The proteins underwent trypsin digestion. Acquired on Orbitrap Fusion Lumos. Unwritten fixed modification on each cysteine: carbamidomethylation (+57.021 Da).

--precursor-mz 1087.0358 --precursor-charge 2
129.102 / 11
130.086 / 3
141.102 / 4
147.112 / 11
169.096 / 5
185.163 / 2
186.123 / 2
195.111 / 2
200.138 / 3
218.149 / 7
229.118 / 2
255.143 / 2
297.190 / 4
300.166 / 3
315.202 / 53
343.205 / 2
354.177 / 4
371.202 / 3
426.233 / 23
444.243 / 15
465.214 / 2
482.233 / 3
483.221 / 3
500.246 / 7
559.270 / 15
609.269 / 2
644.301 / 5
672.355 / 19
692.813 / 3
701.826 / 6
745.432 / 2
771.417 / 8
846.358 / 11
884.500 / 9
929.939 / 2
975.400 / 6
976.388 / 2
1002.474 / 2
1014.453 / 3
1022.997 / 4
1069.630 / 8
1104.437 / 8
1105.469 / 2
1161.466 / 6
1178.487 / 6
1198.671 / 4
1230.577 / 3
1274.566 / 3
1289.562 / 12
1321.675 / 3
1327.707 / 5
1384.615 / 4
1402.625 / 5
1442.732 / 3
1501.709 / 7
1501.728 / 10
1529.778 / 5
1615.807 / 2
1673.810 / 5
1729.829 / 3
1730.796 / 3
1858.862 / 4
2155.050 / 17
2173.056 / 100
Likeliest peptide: KGNAEGSSDEEGKLVIDEPAK
Est. probability: 99%
Precursor mass error: +1.1 ppm; Intensity explained: 85%; Bond coverage: 19 of 20; Measured neutral mass: 2172.057 Da; Order not fixed by the main ion series: G6-S7
What each peak is:
129.102 y1-H2O
130.086 y1-NH3
147.112 y1
169.096 b2-NH3
186.123 b2
200.138 y2-H2O
218.149 y2
229.118 int ID
297.190 y3-H2O
300.166 b3
315.202 y3
343.205 a4
354.177 b4-NH3
371.202 b4
426.233 y4-H2O
444.243 y4
482.233 b5-H2O
483.221 b5-NH3
500.246 b5
559.270 y5
644.301 b7
672.355 y6
692.813 b14-H2O²⁺
701.826 b14²⁺
771.417 y7
846.358 b9
884.500 y8
929.939 b18²⁺
975.400 b10
1022.997 y20²⁺
1069.630 y10
1104.437 b11
1161.466 b12
1198.671 y11
1289.562 b13
1327.707 y12
1384.615 b14-H2O
1402.625 b14
1442.732 y13
1501.709 b15
1529.778 y14
1673.810 y16
1729.829 b17
1858.862 b18
2173.056 p